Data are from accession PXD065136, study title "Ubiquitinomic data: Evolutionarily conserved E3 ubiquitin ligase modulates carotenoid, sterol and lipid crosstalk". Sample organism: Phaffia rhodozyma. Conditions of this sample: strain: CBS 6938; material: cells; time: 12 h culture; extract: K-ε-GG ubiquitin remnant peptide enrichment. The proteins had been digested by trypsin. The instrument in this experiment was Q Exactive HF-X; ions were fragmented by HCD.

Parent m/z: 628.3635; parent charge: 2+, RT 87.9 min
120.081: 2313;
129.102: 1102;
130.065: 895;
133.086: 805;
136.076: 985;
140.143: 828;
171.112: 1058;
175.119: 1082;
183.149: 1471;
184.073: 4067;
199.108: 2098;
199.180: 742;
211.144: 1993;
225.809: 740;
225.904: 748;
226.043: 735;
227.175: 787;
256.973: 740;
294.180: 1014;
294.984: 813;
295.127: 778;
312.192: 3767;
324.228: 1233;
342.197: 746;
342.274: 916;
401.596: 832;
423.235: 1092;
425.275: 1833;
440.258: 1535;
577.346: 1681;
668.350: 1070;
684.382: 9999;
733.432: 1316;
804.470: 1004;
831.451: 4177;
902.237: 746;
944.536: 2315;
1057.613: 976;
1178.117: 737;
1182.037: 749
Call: TPILFPFPPAR (confidence 0.99)
PTMs: none
Chemical formula: C63H94N14O13
Error: -0.0 ppm
Matched intensity: 63%
Backbone bonds with an ion: 6 of 10
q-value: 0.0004
From protein: O-fucosyltransferase family protein (A0A0F7ST57)
Taxon: Phaffia rhodozyma
Neutral mass: 1254.712 Da
Assigned peaks: {"imm(F)": 120.081, "a(2)": 171.112, "y(1)": 175.119, "PI-CO internal": 183.149, "b(2)": 199.108, "IL-CO internal": 199.180, "PI internal": 211.144, "IL internal": 227.175, "b(3)-H2O": 294.180, "b(3)": 312.192, "PIL internal": 324.228, "y(4)-NH3": 423.235, "b(4)": 425.275, "y(4)": 440.258, "y(6)": 684.382, "y(7)": 831.451, "y(8)": 944.536, "y(9)": 1057.613}